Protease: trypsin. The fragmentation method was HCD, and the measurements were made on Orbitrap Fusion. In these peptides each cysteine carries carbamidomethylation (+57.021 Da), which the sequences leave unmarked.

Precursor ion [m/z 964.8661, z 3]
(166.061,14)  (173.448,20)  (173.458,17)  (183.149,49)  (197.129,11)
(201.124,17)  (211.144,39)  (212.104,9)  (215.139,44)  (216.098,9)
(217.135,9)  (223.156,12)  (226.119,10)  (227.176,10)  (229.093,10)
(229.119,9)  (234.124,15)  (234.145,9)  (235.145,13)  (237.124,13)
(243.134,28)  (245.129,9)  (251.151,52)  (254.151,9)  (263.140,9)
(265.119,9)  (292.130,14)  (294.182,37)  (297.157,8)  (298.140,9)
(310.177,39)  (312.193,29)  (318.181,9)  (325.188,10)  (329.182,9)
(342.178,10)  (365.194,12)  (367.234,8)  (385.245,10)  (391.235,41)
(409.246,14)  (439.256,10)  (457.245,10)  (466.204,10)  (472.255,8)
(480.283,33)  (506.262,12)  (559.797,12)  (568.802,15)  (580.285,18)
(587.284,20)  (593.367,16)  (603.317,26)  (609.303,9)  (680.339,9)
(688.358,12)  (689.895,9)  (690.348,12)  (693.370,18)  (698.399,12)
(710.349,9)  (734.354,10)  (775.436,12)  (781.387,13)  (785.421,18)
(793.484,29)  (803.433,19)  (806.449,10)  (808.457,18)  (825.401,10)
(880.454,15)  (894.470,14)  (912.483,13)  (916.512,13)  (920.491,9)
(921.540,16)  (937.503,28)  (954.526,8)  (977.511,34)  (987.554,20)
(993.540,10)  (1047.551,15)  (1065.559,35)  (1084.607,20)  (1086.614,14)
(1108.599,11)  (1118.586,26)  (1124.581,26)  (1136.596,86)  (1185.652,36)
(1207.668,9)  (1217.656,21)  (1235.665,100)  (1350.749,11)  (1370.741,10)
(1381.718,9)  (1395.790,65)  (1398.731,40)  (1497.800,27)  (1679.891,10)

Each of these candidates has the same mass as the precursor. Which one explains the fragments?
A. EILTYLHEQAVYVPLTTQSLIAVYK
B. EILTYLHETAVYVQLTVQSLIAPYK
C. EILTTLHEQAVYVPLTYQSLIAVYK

C
Count of matched b and y ions: 7 for A, 2 for B and 19 for C.

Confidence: 99%
Ions assigned: {"int. PL-CO": 183.149, "int. VP": 197.129, "int. SL": 201.124, "int. PL": 211.144, "a2": 215.139, "int. QS": 216.098, "int. IL": 227.176, "int. VY-CO": 235.145, "int. TY-CO": 237.124, "b2": 243.134, "int. VY": 263.140, "int. TY": 265.119, "int. YQ": 292.130, "y2": 310.177, "int. PLT": 312.193, "int. QSL": 329.182, "int. SLIA": 385.245, "y3": 409.246, "b4-H2O": 439.256, "int. HEQA": 466.204, "y4": 480.283, "b10-H2O^2+": 559.797, "b10^2+": 568.802, "y5": 593.367, "int. PLTYQ": 603.317, "int. PLTYQS": 690.348, "y12^2+": 698.399, "y7": 793.484, "b7": 808.457, "y8": 921.540, "b8": 937.503, "b9-H2O": 1047.551, "b9": 1065.559, "y9": 1084.607, "a10": 1108.599, "b10-H2O": 1118.586, "b10": 1136.596, "y10": 1185.652, "a11": 1207.668, "b11-H2O": 1217.656, "b11": 1235.665, "a12": 1370.741, "y12": 1395.790, "b12": 1398.731, "b13": 1497.800}
Likely also present: LHNSQIIFPNIFDPFK (2+), giving b2 251.151, y2 294.182, b3 365.194, y3 391.235, y4 506.262, b5 580.285, b6 693.370, b7 806.449, y7 880.454, y8 977.511, y9 1124.581, y11 1350.749, y14 1679.891